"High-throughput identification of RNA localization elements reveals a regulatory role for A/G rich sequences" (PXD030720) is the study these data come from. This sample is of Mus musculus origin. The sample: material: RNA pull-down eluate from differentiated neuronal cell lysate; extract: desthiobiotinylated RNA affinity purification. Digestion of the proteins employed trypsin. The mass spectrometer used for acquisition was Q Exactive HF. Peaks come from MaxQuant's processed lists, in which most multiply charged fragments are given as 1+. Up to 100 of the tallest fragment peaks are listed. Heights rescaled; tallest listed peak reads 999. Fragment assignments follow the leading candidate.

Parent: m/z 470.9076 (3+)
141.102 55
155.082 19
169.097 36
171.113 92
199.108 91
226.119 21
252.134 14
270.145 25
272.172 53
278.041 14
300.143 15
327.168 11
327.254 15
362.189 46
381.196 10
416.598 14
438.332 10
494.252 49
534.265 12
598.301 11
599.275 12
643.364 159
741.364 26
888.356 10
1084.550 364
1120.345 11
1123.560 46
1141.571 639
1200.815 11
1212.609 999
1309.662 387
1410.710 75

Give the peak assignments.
{"y2 +PR": 272.172, "y5 +SQR": 643.364, "y9(2+)": 494.252, "y10 +P": 1084.550, "y11 +G": 1141.571, "y11(3+)": 381.196, "y12 +A": 1212.609, "y13 +P": 1309.662, "b2 +TP": 199.108, "b3 +A": 270.145, "b4 +G": 327.168, "y6-17": 741.364, "y10-17(2+)": 534.265, "y11-18": 1123.560, "y12-17(2+)": 598.301, "b3-18": 252.134, "a2": 171.113, "precursor": 1410.710, "internal PA-28": 141.102, "internal GP": 155.082, "internal PA": 169.097, "internal PAG": 226.119}

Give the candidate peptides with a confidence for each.
TPAGPGTADSQRPR 99%